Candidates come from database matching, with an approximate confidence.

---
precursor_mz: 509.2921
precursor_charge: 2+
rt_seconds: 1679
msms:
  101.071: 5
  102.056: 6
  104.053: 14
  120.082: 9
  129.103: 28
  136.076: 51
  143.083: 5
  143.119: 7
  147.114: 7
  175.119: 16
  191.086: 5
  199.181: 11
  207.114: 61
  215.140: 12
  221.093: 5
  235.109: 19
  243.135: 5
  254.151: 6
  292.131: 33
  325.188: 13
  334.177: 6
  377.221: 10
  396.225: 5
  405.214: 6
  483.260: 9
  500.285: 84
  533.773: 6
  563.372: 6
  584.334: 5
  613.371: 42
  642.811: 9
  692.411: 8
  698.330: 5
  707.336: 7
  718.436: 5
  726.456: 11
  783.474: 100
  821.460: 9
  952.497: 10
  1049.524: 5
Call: AYGLLPVER, about even, 50%; or AYGILPVER, about even, 50%
Leucine and isoleucine cannot be told apart here.
Observed mass: 1016.570 Da
Labelled peaks for the first candidate:
ion	m/z
imm(E)	102.056
imm(Y)	136.076
y1	175.119
a2	207.114
internal YG	221.093
b2	235.109
b3	292.131
internal YGL	334.177
a4	377.221
b4	405.214
y4-NH3	483.260
y4	500.285
y5	613.371
y6	726.456
y7	783.474

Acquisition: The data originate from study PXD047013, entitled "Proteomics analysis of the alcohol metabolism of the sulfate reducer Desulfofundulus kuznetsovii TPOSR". The analysed material came from Desulfofundulus sp. TPOSR. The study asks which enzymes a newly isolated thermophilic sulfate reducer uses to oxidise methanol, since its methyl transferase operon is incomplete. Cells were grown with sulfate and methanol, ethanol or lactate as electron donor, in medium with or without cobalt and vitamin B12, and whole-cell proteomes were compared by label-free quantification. Sample details: strain: TPOSR (DSM 110707); genome: GCF_011393055.1; material: cells; treatment: lactate (20 mM) as electron donor; time: mid-exponential phase. Peptides were produced with trypsin as the protease. Mass spectrometer: Orbitrap Exploris 480. Fragmentation method: HCD.